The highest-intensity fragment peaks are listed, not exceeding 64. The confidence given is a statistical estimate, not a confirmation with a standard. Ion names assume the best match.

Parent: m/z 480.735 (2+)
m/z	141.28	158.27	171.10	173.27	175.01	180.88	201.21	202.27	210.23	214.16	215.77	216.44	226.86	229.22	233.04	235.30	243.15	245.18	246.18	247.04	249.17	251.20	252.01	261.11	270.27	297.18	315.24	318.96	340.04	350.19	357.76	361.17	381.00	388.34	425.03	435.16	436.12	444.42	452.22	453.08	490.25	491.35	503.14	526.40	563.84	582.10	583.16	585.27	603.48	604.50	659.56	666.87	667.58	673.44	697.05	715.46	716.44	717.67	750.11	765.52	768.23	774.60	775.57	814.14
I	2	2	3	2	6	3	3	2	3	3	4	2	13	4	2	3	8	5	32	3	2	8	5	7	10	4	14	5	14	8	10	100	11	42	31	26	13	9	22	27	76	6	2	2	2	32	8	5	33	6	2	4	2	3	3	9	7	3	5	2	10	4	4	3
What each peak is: y1 +R at 175.01 | y2 +A at 246.18 | y3 +D at 361.17 | y4 +E at 490.25 | y5 +L at 603.48 | b2 +ED at 245.18 | b6 at 715.46 | y2-NH3 at 229.22 | y5-H2O at 585.27 | b3-H2O at 340.04 | b4-H2O at 453.08 | b7-H2O at 768.23 | y4+i at 491.35 | y5+i at 604.50
Proposed sequence: EDLLEDAR
Assignment confidence: 99%
Calculated monoisotopic mass: 959.4560 Da; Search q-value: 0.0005; Source protein: Enoyl-[acyl-carrier-protein] reductase [NADPH] FabL (fabL, P71079); Location: 199-206; Observed mass: 959.455 Da

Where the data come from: The sample was prepared from Bacillus subtilis subsp. subtilis str. 168. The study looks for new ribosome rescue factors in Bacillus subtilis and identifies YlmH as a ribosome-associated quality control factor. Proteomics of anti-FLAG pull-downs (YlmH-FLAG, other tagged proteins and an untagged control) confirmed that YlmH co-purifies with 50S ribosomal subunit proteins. Conditions of this sample: strain: 168; material: cells; medium: LB; extract: anti-FLAG affinity pull-down, in-gel tryptic digest. The protease here was trypsin. Note that the instrument was Q Exactive Plus. Fragment m/z values are accurate only to about 0.5.